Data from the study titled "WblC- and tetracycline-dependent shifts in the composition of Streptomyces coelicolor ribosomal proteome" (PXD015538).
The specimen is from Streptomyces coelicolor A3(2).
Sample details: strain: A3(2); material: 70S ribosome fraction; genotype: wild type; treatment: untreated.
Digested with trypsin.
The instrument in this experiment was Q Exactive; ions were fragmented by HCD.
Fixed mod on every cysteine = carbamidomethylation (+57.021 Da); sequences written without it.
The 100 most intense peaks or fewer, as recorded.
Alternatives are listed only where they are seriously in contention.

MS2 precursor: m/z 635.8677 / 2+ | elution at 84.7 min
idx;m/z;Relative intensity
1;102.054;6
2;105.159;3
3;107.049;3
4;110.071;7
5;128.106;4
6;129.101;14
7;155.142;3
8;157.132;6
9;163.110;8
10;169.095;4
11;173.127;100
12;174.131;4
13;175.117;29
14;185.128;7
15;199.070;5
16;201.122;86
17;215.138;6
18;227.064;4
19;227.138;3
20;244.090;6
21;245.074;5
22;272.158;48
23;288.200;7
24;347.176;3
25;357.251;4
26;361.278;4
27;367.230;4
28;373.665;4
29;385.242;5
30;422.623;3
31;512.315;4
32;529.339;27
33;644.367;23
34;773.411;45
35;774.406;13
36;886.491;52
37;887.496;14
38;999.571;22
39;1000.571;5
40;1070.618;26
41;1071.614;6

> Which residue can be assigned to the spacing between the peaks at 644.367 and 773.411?
Gap: 129.044 | Match: glutamate (E) | Residue mass: 129.043

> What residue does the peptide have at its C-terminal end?
It is arginine (R).

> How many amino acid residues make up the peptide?
Peptide length = 11 residues.

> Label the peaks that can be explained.
y1 175.117
y2 288.200
y4 529.339
y5 644.367
y6 773.411
y7 886.491
y8 999.571
y9 1070.618
b2 201.122
b3 272.158
b4 385.242
y4-NH3 512.315
b4-H2O 367.230
a2 173.127
int. LA-CO 157.132
int. LA 185.128
int. ED-H2O 227.064
int. DQ 244.090
int. ED 245.074
E immonium 102.054
a2 iso1 174.131
y7 iso1 887.496
y8 iso1 1000.571
y9 iso1 1071.614

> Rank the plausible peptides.
1. SLALLEDQLLR, 0.99

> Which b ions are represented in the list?
b2, b3 and b4.

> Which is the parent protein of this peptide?
Ribosomal RNA large subunit methyltransferase G (rlmG, Q9K3L9), residues 115 to 125.

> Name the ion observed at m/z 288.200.
What appears at m/z 288.200 is y2, namely the last 2 residues (LR), charge 1+.